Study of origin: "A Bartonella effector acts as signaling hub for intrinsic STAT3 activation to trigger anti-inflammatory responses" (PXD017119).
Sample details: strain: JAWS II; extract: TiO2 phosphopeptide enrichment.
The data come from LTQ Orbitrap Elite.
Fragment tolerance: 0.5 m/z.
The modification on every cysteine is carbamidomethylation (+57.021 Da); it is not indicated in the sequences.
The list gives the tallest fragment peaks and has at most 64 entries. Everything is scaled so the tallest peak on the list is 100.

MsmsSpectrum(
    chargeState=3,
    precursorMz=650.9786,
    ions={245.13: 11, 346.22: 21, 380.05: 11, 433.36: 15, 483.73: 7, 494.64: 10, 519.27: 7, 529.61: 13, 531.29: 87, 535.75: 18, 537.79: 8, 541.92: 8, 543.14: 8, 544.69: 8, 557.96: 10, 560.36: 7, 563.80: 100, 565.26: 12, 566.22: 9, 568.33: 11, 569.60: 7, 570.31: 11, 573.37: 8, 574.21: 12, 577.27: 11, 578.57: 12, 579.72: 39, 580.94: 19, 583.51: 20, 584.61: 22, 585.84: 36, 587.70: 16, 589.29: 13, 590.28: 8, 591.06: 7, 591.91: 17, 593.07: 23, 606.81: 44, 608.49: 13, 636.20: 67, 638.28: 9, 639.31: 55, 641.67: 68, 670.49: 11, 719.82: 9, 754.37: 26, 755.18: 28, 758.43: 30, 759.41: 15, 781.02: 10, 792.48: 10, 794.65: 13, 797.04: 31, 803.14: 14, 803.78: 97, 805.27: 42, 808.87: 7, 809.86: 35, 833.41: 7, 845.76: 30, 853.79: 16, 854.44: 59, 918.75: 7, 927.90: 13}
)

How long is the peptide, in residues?
It has 18 residues.

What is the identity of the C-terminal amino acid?
That is lysine (K).

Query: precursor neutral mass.
Result 1949.914 Da; calc: (m/z − 1.00728) × 3.

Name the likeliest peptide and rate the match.
PFTPAS(ph)PVQSTPSKPSDK
How sure: high

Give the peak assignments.
y5 574.21 | y7 758.43 | y11(2+) 587.70 | y12(2+) 636.20 | y13(2+) 719.82 | y14(2+) 755.18 | y15(2+) 803.78 | y17(2+) 927.90 | b2 245.13 | b3 346.22 | b16(2+) 845.76 | y13-98(2+) 670.49 | y10(2+) or b10-18(2+) 537.79 | y16(2+) or b17-98(2+) 853.79 | y7 M+1 759.41